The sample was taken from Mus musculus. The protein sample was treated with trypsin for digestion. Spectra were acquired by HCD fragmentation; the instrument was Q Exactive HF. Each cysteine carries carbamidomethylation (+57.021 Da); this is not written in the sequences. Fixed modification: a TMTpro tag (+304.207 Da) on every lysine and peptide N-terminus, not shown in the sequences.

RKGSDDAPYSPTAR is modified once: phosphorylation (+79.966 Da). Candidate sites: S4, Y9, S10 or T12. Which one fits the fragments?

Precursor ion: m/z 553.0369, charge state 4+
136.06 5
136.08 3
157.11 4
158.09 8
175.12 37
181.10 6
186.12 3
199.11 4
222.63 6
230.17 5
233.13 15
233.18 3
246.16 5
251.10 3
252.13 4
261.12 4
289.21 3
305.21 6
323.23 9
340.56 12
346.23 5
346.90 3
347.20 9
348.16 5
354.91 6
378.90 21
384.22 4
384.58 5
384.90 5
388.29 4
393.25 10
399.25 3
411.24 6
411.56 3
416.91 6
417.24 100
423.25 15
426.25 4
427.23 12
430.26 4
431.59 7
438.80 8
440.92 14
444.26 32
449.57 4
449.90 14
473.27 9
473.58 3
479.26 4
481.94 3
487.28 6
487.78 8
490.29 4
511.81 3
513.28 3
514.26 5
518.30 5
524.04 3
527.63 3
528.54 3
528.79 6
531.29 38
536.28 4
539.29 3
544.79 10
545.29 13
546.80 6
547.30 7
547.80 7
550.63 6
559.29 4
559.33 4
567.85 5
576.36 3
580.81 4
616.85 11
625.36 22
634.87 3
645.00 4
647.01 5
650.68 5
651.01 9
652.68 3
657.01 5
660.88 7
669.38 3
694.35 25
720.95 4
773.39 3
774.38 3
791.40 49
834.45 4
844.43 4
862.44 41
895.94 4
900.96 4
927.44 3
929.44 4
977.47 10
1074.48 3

Evidence: y6 at 694.35, y7 at 791.40 and y8 at 862.44. Fits S4. Does not fit Y9. On the basis of y5 at 531.29, y7 at 791.40 and y8 at 862.44, the site that fits is S4, not S10. Compatible with y5 at 531.29, y7 at 791.40 and y8 at 862.44: S4. Not compatible: T12. It is on S4, making the peptide RKGS(+79.97)DDAPYSPTAR.

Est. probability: 0.99
Labelled peaks: 136.08 is imm Y; 157.11 is y1-H2O; 158.09 is y1-NH3; 175.12 is y1; 181.10 is int(PT-H2O); 199.11 is int(PT); 222.63 is y4++; 233.13 is int(PY-CO); 246.16 is y2; 251.10 is int(YS); 261.12 is int(PY); 305.21 is tag ion; 347.20 is y3; 348.16 is int(PYS); 411.56 is b5+++; 426.25 is y4-H2O; 427.23 is y4-NH3; 438.80 is b2-NH3++; 444.26 is y4; 449.90 is b6+++; 473.58 is b7+++; 513.28 is y5-H2O; 514.26 is y5-NH3; 528.54 is precursor-H3PO4++++; 528.79 is precursor-H3PO4++++ 13C; 531.29 is y5; 567.85 is b5-H3PO4++; 625.36 is b6-H3PO4++; 660.88 is b7-H3PO4++; 694.35 is y6; 773.39 is y7-H2O; 774.38 is y7-NH3; 791.40 is y7; 834.45 is b10-H3PO4++; 844.43 is y8-H2O; 862.44 is y8; 977.47 is y9; 1074.48 is y10-H2O